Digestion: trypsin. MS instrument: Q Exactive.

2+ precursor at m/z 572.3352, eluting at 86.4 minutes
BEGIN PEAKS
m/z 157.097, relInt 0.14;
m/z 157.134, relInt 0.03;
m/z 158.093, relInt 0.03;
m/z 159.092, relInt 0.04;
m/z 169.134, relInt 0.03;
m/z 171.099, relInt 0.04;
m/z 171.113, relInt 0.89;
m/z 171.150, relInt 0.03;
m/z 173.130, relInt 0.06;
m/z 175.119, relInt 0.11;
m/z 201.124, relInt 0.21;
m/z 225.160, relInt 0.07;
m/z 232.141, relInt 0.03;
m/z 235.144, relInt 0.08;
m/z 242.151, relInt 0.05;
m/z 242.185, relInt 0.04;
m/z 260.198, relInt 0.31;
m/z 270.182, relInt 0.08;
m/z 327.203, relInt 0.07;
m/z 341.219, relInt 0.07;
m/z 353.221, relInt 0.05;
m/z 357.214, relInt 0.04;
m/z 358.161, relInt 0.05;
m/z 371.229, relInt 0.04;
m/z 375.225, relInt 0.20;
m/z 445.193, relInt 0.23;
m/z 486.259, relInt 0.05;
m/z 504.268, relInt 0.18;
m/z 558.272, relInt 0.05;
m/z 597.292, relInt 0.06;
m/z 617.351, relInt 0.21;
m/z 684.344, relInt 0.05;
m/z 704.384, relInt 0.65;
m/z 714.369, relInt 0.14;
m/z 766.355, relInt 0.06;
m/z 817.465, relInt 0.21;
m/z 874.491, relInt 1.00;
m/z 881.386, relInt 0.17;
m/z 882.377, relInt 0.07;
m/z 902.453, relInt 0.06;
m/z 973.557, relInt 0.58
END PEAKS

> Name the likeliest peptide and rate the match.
{"AVVGLSLEDIK": "99%"}

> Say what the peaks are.
874.491 = y8+; 171.113 = b2+; 704.384 = y6+; 973.557 = y9+; 260.198 = y2+; 445.193 = internal-SLED; 201.124 = internal-LS; 817.465 = y7+; 617.351 = y5+; 375.225 = y3+; 504.268 = y4+; 157.097 = internal-VG; 270.182 = b3+; 327.203 = b4+; 173.130 = internal-LS-CO; 358.161 = internal-LED; 486.259 = y4-H2O+; 357.214 = y3-H2O+; 371.229 = internal-GLSL; 242.185 = a3+

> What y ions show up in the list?
y2, y3, y4, y5, y6, y7, y8 and y9.

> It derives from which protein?
RL24, ribosomal protein 24 60S large ribosomal subunit (RL24, B8BXX5, Thalassiosira pseudonana), residues 78 to 88.